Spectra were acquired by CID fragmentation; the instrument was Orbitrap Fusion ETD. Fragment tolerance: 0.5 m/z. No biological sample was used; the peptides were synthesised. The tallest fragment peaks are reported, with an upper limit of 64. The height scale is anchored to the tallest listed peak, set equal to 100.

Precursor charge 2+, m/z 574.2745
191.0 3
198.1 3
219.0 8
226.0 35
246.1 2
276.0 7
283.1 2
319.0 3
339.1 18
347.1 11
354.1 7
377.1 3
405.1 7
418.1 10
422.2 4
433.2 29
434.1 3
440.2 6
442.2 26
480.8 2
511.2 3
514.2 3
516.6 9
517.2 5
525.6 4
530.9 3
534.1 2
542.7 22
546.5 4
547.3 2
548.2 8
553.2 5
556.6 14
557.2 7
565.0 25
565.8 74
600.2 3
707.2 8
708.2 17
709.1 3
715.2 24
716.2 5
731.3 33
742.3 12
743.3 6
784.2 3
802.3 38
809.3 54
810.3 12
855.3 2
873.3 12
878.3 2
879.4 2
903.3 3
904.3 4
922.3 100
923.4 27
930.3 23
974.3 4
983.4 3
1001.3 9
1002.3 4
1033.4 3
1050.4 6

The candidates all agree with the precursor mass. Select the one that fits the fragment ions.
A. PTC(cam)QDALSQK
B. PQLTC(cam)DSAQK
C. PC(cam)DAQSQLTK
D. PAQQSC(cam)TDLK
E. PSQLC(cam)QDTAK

B - PQLTC(cam)DSAQK. The matched b and y ions number 5 for A, 16 for B, 3 for C, 4 for D and 7 for E.

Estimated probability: 99%
Peak labels:
y8 922.3
y7 809.3
b7 802.3
b2 226.0
y4 433.2
y8 M+1 923.4
precursor-18(2+) 565.0
b6 715.2
b3 339.1
y6 708.2
y7 M+1 810.3
b8 873.3
b9 1001.3
y5 548.2
y7(2+) 405.1
y9 1050.4
b4 440.2
b6 M+1 716.2
b9 M+1 1002.3
y8-18 904.3
b4-18 422.2
a2 198.1
y4 M+1 434.1
y6 M+1 709.1
b7-18 784.2
b9-18 983.4
y9-17 1033.4
b5 600.2
b8-18 855.3